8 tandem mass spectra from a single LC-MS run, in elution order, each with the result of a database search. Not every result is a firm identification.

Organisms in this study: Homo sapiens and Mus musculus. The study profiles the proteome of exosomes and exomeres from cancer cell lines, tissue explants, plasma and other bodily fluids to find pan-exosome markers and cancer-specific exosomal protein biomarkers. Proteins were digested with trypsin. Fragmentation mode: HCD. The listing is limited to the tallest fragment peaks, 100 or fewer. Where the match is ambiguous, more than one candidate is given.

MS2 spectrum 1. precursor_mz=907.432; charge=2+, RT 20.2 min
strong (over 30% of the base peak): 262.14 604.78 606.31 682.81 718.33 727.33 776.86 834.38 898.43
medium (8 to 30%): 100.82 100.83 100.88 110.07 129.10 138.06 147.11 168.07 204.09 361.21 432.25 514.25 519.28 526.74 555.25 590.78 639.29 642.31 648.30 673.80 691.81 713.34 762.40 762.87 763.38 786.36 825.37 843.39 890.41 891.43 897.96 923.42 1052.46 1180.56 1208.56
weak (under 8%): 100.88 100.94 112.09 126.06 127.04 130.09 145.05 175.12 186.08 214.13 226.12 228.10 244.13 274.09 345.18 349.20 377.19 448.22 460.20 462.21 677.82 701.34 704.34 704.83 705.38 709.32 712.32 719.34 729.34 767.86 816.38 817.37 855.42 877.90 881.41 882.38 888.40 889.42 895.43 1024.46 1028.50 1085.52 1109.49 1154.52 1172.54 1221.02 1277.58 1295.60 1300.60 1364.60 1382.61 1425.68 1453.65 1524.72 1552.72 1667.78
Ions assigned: 110.07 [immonium H]; 112.09 [immonium R-NH3]; 129.10 [y1-H2O+]; 130.09 [y1-NH3+]; 147.11 [y1+]; 214.13 [b1+]; 244.13 [y2-H2O+]; 262.14 [y2+]; 345.18 [VSSA internal]; 349.20 [a2+]; 361.21 [y3+]; 377.19 [b2+]; 432.25 [y4+]; 514.25 [b3+]; 519.28 [y5+]; 526.74 [b8++]; 555.25 [b9++]; 604.78 [b10++]; 606.31 [y6+]; 639.29 [b11-H2O++]; 642.31 [b4+]; 648.30 [b11++]; 682.81 [b12-H2O++]; 691.81 [b12++]; 701.34 [a5+]; 705.38 [y7+]; 712.32 [b5-NH3+]; 718.33 [b13-H2O++]; 719.34 [y14++]; 727.33 [b13++]; 729.34 [b5+]; 762.40 [y8+]; 767.86 [b14-H2O++]; 776.86 [b14++]; 786.36 [b6+]; 825.37 [b15-H2O++]; 834.38 [b15++]; 891.43 [y9+]; 895.43 [a7+]; 898.43 [prec-H2O++]; 923.42 [b7+]; 1024.46 [a8+]; 1028.50 [y10+]; 1052.46 [b8+]; 1085.52 [y11+]; 1109.49 [b9+]; 1172.54 [y12+]; 1180.56 [a10+]; 1208.56 [b10+]; 1277.58 [b11-H2O+]; 1295.60 [b11+]; 1300.60 [y13+]; 1364.60 [b12-H2O+]; 1382.61 [b12+]; 1453.65 [b13+]; 1552.72 [b14+]
Proposed peptide: [+57.0215]-RYHQSGHEGVSSAVDK, moderate

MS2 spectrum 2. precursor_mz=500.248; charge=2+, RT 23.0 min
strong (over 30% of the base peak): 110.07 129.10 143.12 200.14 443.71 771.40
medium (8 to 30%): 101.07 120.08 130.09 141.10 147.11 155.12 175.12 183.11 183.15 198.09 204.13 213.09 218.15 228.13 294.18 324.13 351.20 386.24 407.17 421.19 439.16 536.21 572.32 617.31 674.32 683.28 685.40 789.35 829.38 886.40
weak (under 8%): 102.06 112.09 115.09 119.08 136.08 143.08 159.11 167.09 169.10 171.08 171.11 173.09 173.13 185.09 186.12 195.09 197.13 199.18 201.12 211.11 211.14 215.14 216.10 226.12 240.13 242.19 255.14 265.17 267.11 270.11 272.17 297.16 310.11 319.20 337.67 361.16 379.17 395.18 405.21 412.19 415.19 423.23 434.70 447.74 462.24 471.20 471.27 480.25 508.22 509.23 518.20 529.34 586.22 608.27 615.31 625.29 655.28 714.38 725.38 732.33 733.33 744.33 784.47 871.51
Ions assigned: 110.07 [immonium H]; 120.08 [immonium F]; 129.10 [y1-H2O+]; 130.09 [y1-NH3+]; 147.11 [y1+]; 183.15 [a2+]; 211.14 [b2+]; 270.11 [PDG internal]; 294.18 [y2+]; 310.11 [DGH internal]; 337.67 [y5++]; 395.18 [y6++]; 407.17 [PDGH internal]; 434.70 [y7-H2O++]; 443.71 [y7++]; 462.24 [y3-H2O+]; 471.20 [HE[+57.0215]F internal]; 480.25 [y3+]; 617.31 [y4+]; 674.32 [y5+]; 789.35 [y6+]; 886.40 [y7+]
Proposed peptide: LPDGHE[+57.0215]FK, low; else LPDGH[+57.0215]EFK, very low

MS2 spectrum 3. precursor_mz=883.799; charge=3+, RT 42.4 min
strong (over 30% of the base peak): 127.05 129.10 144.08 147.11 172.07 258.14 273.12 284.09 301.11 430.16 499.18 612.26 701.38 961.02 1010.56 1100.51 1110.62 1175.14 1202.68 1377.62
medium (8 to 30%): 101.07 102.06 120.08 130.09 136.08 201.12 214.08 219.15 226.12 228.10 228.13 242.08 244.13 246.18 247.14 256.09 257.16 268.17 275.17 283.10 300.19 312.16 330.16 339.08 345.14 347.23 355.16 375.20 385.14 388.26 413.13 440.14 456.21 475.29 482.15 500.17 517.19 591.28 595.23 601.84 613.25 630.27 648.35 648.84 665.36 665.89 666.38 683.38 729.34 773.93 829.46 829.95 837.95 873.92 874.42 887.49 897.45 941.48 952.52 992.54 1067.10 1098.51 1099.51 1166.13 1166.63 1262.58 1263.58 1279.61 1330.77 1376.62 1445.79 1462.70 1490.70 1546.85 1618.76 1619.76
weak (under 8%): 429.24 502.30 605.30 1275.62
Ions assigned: 101.07 [immonium Q]; 102.06 [immonium E]; 120.08 [immonium F]; 129.10 [y1-H2O+]; 130.09 [y1-NH3+]; 136.08 [immonium Y]; 144.08 [a1+]; 147.11 [y1+]; 172.07 [b1+]; 201.12 [SL internal]; 219.15 [VF-CO internal]; 228.13 [VQ internal]; 244.13 [DK internal]; 246.18 [y2+]; 247.14 [VF internal]; 273.12 [a2+]; 283.10 [b2-H2O+]; 284.09 [b2-NH3+]; 300.19 [SLV internal]; 301.11 [b2+]; 312.16 [ESL-H2O internal]; 330.16 [ESL internal]; 345.14 [QTD internal]; 347.23 [y3+]; 355.16 [PEQ internal]; 375.20 [FVQ internal]; 413.13 [b3-NH3+]; 430.16 [b3+]; 456.21 [PEQT internal]; 475.29 [y4+]; 499.18 [b4-H2O+]; 500.17 [b4-NH3+]; 502.30 [KPIY internal]; 517.19 [b4+]; 601.84 [y10++]; 612.26 [b5-H2O+]; 630.27 [b5+]; 665.89 [y11++]; 701.38 [y6+]; 729.34 [b6+]; 773.93 [y13++]; 837.95 [y14++]; 887.49 [y15++]; 952.52 [y16-NH3++]; 961.02 [y16++]; 992.54 [y8+]; 1010.56 [y17++]; 1067.10 [y18++]; 1110.62 [y19++]; 1166.13 [y20-H2O++]; 1166.63 [y20-NH3++]; 1175.14 [y20++]; 1202.68 [y10+]; 1330.77 [y11+]; 1445.79 [y12+]; 1546.85 [y13+]
Proposed peptide: [+57.0215]-NEESLVFVQTDKPIYKPEQTVK, moderate; else NE[+57.0215]ESLVFVQTDKPIYKPEQTVK, very low

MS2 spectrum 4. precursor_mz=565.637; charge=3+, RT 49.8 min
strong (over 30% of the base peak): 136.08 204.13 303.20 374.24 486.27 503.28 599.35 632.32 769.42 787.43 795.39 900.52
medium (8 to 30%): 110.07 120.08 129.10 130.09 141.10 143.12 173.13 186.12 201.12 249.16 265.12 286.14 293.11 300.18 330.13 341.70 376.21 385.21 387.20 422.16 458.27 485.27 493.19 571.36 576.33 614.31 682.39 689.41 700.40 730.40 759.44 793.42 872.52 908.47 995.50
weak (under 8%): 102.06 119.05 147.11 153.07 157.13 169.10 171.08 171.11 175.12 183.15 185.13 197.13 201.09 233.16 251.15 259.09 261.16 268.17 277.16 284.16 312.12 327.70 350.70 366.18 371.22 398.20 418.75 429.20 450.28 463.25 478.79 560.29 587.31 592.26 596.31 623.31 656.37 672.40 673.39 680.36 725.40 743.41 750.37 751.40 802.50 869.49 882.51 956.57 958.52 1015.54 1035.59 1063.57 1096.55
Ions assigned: -
Proposed peptide: unassigned

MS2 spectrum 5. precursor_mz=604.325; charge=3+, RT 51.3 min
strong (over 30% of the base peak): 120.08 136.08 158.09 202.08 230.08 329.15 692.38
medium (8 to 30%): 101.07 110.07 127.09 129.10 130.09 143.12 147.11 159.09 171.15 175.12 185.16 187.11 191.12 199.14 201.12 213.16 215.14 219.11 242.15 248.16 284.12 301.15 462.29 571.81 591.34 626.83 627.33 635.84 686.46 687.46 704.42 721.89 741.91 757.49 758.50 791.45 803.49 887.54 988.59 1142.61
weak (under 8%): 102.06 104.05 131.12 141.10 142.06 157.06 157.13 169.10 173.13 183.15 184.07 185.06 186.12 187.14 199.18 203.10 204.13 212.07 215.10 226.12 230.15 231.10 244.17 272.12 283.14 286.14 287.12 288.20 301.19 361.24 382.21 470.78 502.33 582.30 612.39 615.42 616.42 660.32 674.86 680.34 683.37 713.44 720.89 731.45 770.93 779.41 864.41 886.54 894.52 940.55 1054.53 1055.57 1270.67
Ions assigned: 101.07 [immonium Q]; 102.06 [immonium E]; 110.07 [immonium H]; 129.10 [y1-H2O+]; 130.09 [y1-NH3+]; 147.11 [y1+]; 171.15 [VV-CO internal]; 185.16 [VL-CO internal]; 187.11 [DV-CO internal]; 187.14 [TL-CO internal]; 199.14 [VV internal]; 202.08 [a2+]; 203.10 [ET-CO internal]; 212.07 [b2-H2O+]; 213.16 [VL internal]; 215.10 [DV internal]; 215.14 [TL internal]; 230.08 [b2+]; 230.15 [y2-H2O+]; 231.10 [ET internal]; 242.15 [LQ internal]; 248.16 [y2+]; 301.15 [a3+]; 329.15 [b3+]; 361.24 [y3+]; 462.29 [y4+]; 470.78 [y8++]; 571.81 [y10++]; 591.34 [y5+]; 626.83 [y11-H2O++]; 627.33 [y11-NH3++]; 635.84 [y11++]; 683.37 [y12-H2O++]; 692.38 [y12++]; 704.42 [y6+]; 741.91 [y13++]; 791.45 [y14++]; 803.49 [y7+]; 940.55 [y8+]; 1055.57 [y9+]; 1142.61 [y10+]; 1270.67 [y11+]
Proposed peptide: [+57.0215]-GDVVLQSDHVIETLTK, low; else GD[+57.0215]VVLQSDHVIETLTK, very low

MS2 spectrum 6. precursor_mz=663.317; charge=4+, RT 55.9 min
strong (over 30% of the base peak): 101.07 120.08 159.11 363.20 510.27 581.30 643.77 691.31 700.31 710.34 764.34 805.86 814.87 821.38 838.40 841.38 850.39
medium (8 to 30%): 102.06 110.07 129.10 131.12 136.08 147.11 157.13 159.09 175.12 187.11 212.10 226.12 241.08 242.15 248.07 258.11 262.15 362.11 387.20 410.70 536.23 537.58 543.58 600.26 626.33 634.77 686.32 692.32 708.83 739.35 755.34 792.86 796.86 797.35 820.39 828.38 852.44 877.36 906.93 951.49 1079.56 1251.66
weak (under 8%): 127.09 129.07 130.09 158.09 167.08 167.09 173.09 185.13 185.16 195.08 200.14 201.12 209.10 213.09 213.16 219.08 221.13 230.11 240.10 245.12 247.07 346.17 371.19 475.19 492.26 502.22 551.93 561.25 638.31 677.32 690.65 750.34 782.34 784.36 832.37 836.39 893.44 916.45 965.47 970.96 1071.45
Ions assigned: 101.07 [immonium Q]; 102.06 [a1+]; 110.07 [immonium H]; 120.08 [immonium F]; 136.08 [immonium Y]; 157.13 [AL-CO internal]; 158.09 [y1-NH3+]; 173.09 [TA internal]; 175.12 [y1+]; 185.13 [AL internal]; 201.12 [SL internal]; 212.10 [QT-H2O internal]; 230.11 [QT internal]; 240.10 [QE-H2O internal]; 242.15 [LQ internal]; 245.12 [y2-NH3+]; 258.11 [QE internal]; 262.15 [y2+]; 346.17 [y3-NH3+]; 363.20 [y3+]; 371.19 [LQE internal]; 387.20 [a3+]; 410.70 [y7-H2O++]; 492.26 [y4-H2O+]; 502.22 [b4+]; 510.27 [y4+]; 536.23 [b8++]; 543.58 [b13+++]; 581.30 [y5+]; 600.26 [b9++]; 634.77 [b10-H2O++]; 643.77 [b10++]; 690.65 [b17+++]; 691.31 [b11-H2O++]; 700.31 [b11++]; 710.34 [y6+]; 755.34 [b12-H2O++]; 764.34 [b12++]; 805.86 [b13-H2O++]; 814.87 [b13++]; 820.39 [y7-H2O+]; 821.38 [y7-NH3+]; 838.40 [y7+]; 841.38 [b14-H2O++]; 850.39 [b14++]; 877.36 [b7+]; 906.93 [b15++]; 951.49 [y8+]; 970.96 [b16++]; 1071.45 [b8+]
Proposed peptide: ERESPYDH[+57.0215]QSLQTALQEAFTSR, moderate

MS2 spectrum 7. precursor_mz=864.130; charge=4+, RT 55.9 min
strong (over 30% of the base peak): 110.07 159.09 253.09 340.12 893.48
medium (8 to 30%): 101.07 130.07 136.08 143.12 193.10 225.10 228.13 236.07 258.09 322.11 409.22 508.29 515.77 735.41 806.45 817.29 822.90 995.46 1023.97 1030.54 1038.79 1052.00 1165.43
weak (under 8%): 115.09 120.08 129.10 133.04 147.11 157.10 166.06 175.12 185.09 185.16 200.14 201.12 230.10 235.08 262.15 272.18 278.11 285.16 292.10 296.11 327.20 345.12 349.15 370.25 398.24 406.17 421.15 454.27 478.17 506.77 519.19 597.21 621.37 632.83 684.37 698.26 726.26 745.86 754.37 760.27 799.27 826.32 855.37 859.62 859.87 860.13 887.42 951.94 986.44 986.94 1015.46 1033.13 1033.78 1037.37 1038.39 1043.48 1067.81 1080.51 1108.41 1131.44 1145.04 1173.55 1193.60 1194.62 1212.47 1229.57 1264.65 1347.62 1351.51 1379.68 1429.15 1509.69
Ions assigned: -
Proposed peptide: no reliable match

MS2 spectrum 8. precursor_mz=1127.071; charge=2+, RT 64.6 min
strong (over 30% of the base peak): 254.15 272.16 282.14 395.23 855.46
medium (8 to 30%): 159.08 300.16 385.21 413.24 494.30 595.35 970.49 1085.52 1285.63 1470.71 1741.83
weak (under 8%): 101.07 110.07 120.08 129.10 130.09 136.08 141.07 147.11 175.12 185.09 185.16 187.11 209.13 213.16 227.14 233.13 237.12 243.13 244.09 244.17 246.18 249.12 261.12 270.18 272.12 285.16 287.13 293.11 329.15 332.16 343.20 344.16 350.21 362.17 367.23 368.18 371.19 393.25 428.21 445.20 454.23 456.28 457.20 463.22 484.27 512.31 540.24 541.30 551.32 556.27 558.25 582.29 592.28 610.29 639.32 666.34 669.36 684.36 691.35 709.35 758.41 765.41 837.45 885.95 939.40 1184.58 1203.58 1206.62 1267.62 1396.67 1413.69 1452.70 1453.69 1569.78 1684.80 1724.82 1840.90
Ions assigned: 101.07 [immonium Q]; 120.08 [immonium F]; 129.10 [y1-H2O+]; 130.09 [y1-NH3+]; 136.08 [immonium Y]; 147.11 [y1+]; 159.08 [a1+]; 185.16 [LV-CO internal]; 213.16 [LV internal]; 233.13 [PY-CO internal]; 246.18 [y2+]; 249.12 [TF internal]; 261.12 [PY internal]; 270.18 [LVG internal]; 272.12 [VGD internal]; 272.16 [a2+]; 282.14 [b2-H2O+]; 285.16 [VGQ internal]; 287.13 [GQT internal]; 300.16 [b2+]; 329.15 [GDVG internal]; 344.16 [PYT-H2O internal]; 362.17 [PYT internal]; 371.19 [VGDV internal]; 385.21 [LVGD internal]; 393.25 [y3+]; 395.23 [b3-H2O+]; 413.24 [b3+]; 494.30 [y4+]; 512.31 [b4+]; 551.32 [b5-H2O+]; 595.35 [y5+]; 610.29 [PYTTF internal]; 666.34 [b6-H2O+]; 684.36 [b6+]; 709.35 [PYTTFV internal]; 758.41 [y6+]; 765.41 [b7-H2O+]; 837.45 [y7-H2O+]; 855.46 [y7+]; 970.49 [y8+]; 1085.52 [y9+]; 1184.58 [y10+]; 1267.62 [y11-H2O+]; 1285.63 [y11+]; 1396.67 [y12-NH3+]; 1413.69 [y12+]; 1452.70 [y13-H2O+]; 1453.69 [y13-NH3+]; 1470.71 [y13+]; 1569.78 [y14+]; 1684.80 [y15+]; 1741.83 [y16+]; 1840.90 [y17+]
Proposed peptide: E[+57.0215]ILVGDVGQTVDDPYTTFVK, low; else [+57.0215]-EILVGDVGQTVDDPYTTFVK, very low